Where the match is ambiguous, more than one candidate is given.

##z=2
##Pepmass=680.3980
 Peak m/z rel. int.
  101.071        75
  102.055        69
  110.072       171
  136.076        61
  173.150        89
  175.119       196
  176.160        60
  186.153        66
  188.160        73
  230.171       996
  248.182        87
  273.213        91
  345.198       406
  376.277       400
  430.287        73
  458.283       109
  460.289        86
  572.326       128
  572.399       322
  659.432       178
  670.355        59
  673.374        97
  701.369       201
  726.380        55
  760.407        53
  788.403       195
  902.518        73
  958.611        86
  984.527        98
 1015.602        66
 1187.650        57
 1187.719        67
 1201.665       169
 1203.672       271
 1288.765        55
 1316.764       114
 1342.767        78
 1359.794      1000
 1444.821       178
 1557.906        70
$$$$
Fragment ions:
* 376.28 = y1
* 572.40 = y3
* 659.43 = y4
* 902.52 = y6
* 1015.60 = y7
* 345.20 = b1
* 458.28 = b2
* 572.33 = b3
* 701.37 = b4
* 788.40 = b5
* 984.53 = b7
* 430.29 = a2
* 673.37 = a4
* 760.41 = a5
* 1359.79 = precursor
* 102.06 = Imm-E
* 230.17 = intact tag
Rank 1: [TMT6plex]-DLNESPVK[TMT6plex] - 99%
Chemical formula: C54[13C]8H104N12[15N]2O19; Share of listed intensity explained: 66%; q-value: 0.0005; Protein match: BRCA1-A complex subunit RAP80 (UIMC1, Q96RL1); Measured neutral mass: 1358.781 Da

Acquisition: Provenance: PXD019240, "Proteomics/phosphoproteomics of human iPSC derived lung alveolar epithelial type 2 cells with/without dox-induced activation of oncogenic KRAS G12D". The sample material stems from Homo sapiens. The sample: strain: iPSC line with NKX2-1 GFP and SFTPC tdTomato reporters; material: iPSC-derived alveolar epithelial type 2 cells; genotype: doxycycline-inducible KRAS G12D in AAVS1; extract: whole proteome; tmt mix: doxycycline vs vehicle. Cleaved with trypsin. Spectrometer: Q Exactive HF-X. Fragment peaks have been charge-reduced to 1+ wherever their charge could be determined.